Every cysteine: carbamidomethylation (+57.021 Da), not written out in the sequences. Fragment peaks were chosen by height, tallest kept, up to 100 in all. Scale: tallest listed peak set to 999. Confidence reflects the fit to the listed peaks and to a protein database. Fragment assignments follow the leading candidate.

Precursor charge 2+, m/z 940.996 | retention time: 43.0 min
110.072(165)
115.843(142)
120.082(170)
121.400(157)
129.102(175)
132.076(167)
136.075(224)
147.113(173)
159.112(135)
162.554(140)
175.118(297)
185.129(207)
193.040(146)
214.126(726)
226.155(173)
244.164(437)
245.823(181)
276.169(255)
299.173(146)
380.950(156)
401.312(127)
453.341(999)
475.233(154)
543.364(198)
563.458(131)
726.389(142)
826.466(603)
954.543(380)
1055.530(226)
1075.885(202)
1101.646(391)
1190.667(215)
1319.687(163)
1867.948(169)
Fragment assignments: 175.118 [y1], 543.364 [y5], 826.466 [y8], 954.543 [y9], 1190.667 [y11], 1319.687 [y12], 1055.530 [b9], 159.112 [a2], 110.072 [imm. H], 120.082 [imm. F]
Top candidate: SVFEVEHVQPGEGVIVR
Confidence in the match: 0.90
Modified residues: none
Formula: C84H133N23O26
Backbone bonds with an ion: 6 of 16
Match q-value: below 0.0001
Observed mass: 1879.977 Da
Residues whose order the peaks leave open: S1-V5, H7-V8, P10-E12, G13-V16

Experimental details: The sample derives from Mycobacterium tuberculosis. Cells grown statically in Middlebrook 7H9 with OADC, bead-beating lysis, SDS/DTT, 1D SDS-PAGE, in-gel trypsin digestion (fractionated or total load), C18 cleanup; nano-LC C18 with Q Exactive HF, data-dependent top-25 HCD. Recorded for this sample: material: cells; medium: Middlebrook 7H9 with OADC; extract: whole-cell lysate, in-gel trypsin digest. Protease used: trypsin.